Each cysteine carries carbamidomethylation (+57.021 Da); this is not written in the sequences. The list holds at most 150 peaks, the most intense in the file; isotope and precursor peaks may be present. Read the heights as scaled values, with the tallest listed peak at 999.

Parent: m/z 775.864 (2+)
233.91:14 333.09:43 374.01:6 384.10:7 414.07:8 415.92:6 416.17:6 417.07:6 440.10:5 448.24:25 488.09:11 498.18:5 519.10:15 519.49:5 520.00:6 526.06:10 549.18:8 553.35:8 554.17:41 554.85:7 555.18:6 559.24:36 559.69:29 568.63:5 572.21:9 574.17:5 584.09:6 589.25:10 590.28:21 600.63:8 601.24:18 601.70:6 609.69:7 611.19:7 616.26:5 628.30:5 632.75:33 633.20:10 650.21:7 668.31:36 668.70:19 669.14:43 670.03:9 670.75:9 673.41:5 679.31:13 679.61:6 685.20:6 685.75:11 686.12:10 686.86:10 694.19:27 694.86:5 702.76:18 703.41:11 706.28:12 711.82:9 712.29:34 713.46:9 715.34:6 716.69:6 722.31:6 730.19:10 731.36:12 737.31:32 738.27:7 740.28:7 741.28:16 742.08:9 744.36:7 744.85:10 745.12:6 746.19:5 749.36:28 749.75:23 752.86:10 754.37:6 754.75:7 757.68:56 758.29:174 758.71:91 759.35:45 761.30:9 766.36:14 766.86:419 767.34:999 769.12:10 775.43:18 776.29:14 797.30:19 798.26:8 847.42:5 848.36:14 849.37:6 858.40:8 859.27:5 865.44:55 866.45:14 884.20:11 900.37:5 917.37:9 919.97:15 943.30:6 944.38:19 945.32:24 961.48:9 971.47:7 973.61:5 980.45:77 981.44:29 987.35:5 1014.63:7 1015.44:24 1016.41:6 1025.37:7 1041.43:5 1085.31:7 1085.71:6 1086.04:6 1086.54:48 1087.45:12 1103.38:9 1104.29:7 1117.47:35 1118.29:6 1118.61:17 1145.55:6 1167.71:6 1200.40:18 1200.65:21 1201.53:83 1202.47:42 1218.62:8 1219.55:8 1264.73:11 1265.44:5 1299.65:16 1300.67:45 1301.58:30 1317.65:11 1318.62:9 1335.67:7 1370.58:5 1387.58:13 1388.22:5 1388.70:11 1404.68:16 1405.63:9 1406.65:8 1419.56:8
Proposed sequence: QSAFHDQFAADVSK
Estimated confidence: 99%
Calculated mass: 1549.7161 Da
Explained intensity: 30%
Bond coverage: 8 of 13
Residues whose order the peaks leave open: Q1-A3, V12-K14
Annotation:
333.09,y(3)
448.24,y(4)
554.17,b(5)-NH3
559.24,y(10)²⁺
590.28,y(6)
632.75,y(11)²⁺
669.14,b(6)-NH3
670.03,b(6)-NH3+i
737.31,y(7)
738.27,y(7)+i
766.86,precursor-H2O²⁺
865.44,y(8)
866.45,y(8)+i
980.45,y(9)
981.44,y(9)+i
1015.44,b(9)-NH3
1016.41,b(9)-NH3+i
1086.54,b(10)-NH3
1087.45,b(10)-NH3+i
1117.47,y(10)
1118.29,y(10)+i
1201.53,b(11)-NH3
1202.47,b(11)-NH3+i

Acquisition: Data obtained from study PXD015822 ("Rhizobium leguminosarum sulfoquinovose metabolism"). The sample is from Rhizobium cf. leguminosarum. Protease: trypsin. Measured on LTQ Orbitrap Elite (CID). Fragment tolerance: 0.5 m/z.